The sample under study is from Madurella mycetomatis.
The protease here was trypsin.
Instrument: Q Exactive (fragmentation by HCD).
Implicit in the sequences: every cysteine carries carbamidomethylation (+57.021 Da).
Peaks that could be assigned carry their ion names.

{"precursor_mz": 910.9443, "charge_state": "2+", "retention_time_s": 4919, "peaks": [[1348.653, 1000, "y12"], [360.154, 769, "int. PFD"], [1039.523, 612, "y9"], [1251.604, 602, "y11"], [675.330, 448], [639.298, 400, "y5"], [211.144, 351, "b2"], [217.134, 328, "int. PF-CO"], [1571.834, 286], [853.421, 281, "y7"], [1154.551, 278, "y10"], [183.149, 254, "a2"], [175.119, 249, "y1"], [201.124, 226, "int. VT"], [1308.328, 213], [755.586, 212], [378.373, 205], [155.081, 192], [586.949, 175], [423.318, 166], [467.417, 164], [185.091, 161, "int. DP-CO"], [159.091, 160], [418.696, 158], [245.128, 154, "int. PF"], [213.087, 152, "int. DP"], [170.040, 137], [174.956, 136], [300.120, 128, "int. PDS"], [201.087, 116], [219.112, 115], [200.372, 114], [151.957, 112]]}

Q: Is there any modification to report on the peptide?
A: Modifications to report: none.

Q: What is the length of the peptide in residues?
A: Its length is 16 residues.

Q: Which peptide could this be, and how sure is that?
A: LPFDPPDSVTIGEFMR - almost certain, 99%

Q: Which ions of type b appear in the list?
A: b2.

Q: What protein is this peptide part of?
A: 4-coumarate--CoA ligase-like 2 (MMYC01_210616, A0A175VNH7), residues 12 to 27.

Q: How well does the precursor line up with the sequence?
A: We calculate m/z 910.9480, so the error is -4.1 ppm.

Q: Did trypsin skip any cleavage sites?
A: No.